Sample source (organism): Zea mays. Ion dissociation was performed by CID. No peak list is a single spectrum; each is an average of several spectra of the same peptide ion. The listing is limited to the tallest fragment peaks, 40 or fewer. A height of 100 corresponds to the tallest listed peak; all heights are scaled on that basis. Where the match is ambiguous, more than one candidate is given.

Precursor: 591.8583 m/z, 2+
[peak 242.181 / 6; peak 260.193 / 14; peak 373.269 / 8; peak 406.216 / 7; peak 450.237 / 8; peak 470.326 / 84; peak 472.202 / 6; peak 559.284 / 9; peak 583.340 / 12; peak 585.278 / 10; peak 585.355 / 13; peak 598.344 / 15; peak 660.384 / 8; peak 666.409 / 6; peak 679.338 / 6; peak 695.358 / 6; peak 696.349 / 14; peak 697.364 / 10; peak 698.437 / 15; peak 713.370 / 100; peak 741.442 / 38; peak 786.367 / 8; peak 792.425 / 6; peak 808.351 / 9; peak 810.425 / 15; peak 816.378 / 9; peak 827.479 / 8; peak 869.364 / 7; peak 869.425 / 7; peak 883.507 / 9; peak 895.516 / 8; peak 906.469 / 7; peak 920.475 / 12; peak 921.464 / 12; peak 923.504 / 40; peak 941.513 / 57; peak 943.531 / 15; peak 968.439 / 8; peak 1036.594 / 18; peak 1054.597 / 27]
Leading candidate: KLNELDPLLK
Posterior probability: 99%
PTMs: none; Theoretical neutral mass: 1181.7020 Da
Peak annotations: y2 = 260.193, y3 = 373.269, y4 = 470.326, y5 = 585.355, y6 = 698.437, y7 = 827.479, y8 = 941.513, y9 = 1054.597, b2 = 242.181, b5 = 598.344, b6 = 713.370, b7 = 810.425, b8 = 923.504, b9 = 1036.594, b6-H2O = 695.358, b6-NH3 = 696.349, b7-H2O = 792.425, b8-NH3 = 906.469, a8 = 895.516, precursor-NH3^2 = 583.340, internal NELD = 472.202, b6-NH3 13C = 697.364